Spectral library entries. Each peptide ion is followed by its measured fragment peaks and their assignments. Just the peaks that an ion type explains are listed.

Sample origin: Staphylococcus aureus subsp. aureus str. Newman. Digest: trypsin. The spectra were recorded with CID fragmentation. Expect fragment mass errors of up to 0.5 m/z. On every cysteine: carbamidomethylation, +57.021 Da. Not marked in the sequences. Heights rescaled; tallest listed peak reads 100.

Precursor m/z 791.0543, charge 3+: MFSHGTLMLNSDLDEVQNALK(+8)
581.46 | 35 = y5
680.57 | 46 = y6
724.74 | 74 = b13 2+
809.43 | 29 = y7
906.74 | 21 = y16 2+
924.56 | 100 = y8
925.56 | 64 = y8 isotope
1037.81 | 30 = y9
Conf.: 98%

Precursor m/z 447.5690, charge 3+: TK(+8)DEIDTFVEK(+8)
155.11 | 6 = y1
284.07 | 100 = y2
316.09 | 23 = y5 2+
355.60 | 60 = b6 2+
373.76 | 22 = y6 2+
383.23 | 51 = y3
406.15 | 26 = b7 2+
470.82 | 18 = b8-H2O 2+
482.21 | 34 = b4
530.31 | 32 = y4
552.46 | 11 = y9 2+
584.80 | 15 = b10-H2O 2+
593.70 | 10 = b10 2+
595.33 | 34 = b5
631.38 | 46 = y5
710.45 | 17 = b6
746.38 | 61 = y6
811.45 | 6 = b7
Conf.: 99%

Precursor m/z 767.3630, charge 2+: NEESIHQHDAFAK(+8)
373.19 | 21 = b3
442.23 | 17 = b4-H2O
444.26 | 46 = y4
559.30 | 26 = y5
581.36 | 68 = y10 2+ or b10 2+
654.94 | 58 = b11 2+
682.37 | 23 = a6
690.45 | 89 = b12 2+
696.41 | 53 = y6
697.41 | 8 = y6 isotope
710.38 | 37 = b6
711.40 | 7 = b6 isotope
806.48 | 11 = y7-H2O
807.45 | 24 = y7-NH3
821.47 | 7 = b7-NH3
824.45 | 37 = y7
825.42 | 14 = y7 isotope
838.46 | 26 = b7
943.54 | 10 = y8-H2O
961.53 | 100 = y8
962.50 | 19 = y8 isotope
975.44 | 16 = b8
976.57 | 8 = b8 isotope
1074.62 | 25 = y9
1090.62 | 51 = b9
1091.55 | 13 = b9 isotope
1161.66 | 49 = y10
1162.63 | 10 = y10 isotope
1308.66 | 20 = b11
1309.73 | 8 = b11 isotope
Conf.: 99%

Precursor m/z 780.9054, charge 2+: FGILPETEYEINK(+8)
318.14 | 10 = b3
403.24 | 6 = a4
431.24 | 8 = b4
565.73 | 7 = y9 2+
622.40 | 13 = y10 2+
674.46 | 3 = y5
904.60 | 4 = y7
1033.64 | 2 = y8
1112.61 | 2 = y9-H2O
1130.60 | 100 = y9
1243.74 | 8 = y10
1292.69 | 3 = b11
Conf.: 99%

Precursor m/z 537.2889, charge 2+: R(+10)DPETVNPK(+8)
234.18 | 10 = y2-H2O
252.17 | 26 = y2
282.13 | 44 = b2
349.23 | 9 = y3-NH3
366.31 | 8 = y3
465.44 | 2 = y4
480.32 | 3 = a4
508.41 | 12 = b4
509.47 | 3 = b4 isotope
528.14 | 40 = precursor-H2O 2+
566.42 | 9 = y5
591.41 | 4 = b5-H2O
609.38 | 7 = b5
690.46 | 5 = b6-H2O
691.63 | 2 = b6-H2O isotope
708.46 | 26 = b6
709.56 | 4 = b6 isotope
792.56 | 45 = y7
793.59 | 6 = y7 isotope
794.54 | 6 = a7
822.53 | 100 = b7
823.52 | 12 = b7 isotope
Conf.: 99%

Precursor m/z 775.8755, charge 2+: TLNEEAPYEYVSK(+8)
440.25 | 3 = b4-H2O
458.28 | 7 = b4
504.42 | 9 = y4
569.31 | 8 = b5-H2O
587.31 | 9 = b5
612.05 | 3 = y10 2+
633.35 | 3 = y5
640.36 | 10 = b6-H2O
658.43 | 11 = b6
668.85 | 27 = y11 2+
725.42 | 4 = y12 2+
893.53 | 100 = y7
894.39 | 2 = y7 isotope
918.56 | 3 = b8
964.59 | 71 = y8
965.53 | 2 = y8 isotope
1047.59 | 8 = b9
1093.61 | 30 = y9
1204.74 | 2 = y10-H2O
1210.66 | 4 = b10
1222.77 | 12 = y10
1291.70 | 3 = b11-H2O
1309.72 | 7 = b11
1336.71 | 20 = y11
Conf.: 99%